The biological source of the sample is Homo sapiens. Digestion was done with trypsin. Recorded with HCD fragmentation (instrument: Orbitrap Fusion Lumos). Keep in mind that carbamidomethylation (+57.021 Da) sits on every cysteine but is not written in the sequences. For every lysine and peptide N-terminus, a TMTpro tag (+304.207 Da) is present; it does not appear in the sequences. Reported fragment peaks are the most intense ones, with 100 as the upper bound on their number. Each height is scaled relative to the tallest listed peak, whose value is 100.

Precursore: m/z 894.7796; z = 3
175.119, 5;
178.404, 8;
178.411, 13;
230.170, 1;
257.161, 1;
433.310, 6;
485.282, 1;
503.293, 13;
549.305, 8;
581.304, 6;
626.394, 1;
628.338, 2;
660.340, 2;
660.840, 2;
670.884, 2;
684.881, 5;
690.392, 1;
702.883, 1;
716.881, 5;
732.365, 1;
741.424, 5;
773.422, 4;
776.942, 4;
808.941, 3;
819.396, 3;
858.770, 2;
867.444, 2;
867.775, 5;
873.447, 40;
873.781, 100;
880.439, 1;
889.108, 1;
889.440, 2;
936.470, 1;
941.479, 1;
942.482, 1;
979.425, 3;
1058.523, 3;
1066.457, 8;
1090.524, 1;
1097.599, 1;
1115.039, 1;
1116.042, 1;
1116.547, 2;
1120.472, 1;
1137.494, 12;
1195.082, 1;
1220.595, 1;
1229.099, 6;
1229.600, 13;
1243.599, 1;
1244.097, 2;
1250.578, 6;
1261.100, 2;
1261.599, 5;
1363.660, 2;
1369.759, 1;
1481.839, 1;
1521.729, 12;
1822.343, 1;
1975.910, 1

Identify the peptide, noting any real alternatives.
M[Oxidation]VRPNQDGTLIASCSNDQTVR, 0.99

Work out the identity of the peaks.
m/z 175.119: y1
m/z 257.161: y2-NH3
m/z 485.282: y4-H2O
m/z 503.293: y4
m/z 581.304: b7(2+)
m/z 660.340: b9(2+)
m/z 660.840: b9(2+) iso1
m/z 690.392: b3-NH3
m/z 716.881: b10(2+)
m/z 732.365: y6
m/z 773.422: b11(2+)
m/z 808.941: b12(2+)
m/z 819.396: y7
m/z 873.447: prec-CH4SO(3+)
m/z 873.781: prec-CH4SO(3+) iso1
m/z 889.108: prec-NH3(3+)
m/z 889.440: prec-NH3(3+) iso1
m/z 979.425: y8
m/z 1066.457: y9
m/z 1090.524: b17(2+)
m/z 1097.599: b7-CH4SO
m/z 1116.042: y20(2+)
m/z 1116.547: y20(2+) iso1
m/z 1120.472: y10-NH3
m/z 1137.494: y10
m/z 1250.578: y11
m/z 1363.660: y12
m/z 1481.839: b11-CH4SO
m/z 1521.729: y14
m/z 1975.910: y18

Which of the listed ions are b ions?
b7, b9, b10, b11, b12 and b17.

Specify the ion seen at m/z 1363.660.
At m/z 1363.660: y12, corresponding to the last 12 residues (LIASCSNDQTVR), charge 1+.

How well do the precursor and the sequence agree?
m/z calculated: 894.7801. Resulting error: -0.6 ppm.

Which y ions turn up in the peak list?
y1, y4, y6, y7, y8, y9, y10, y11, y12, y14, y18 and y20.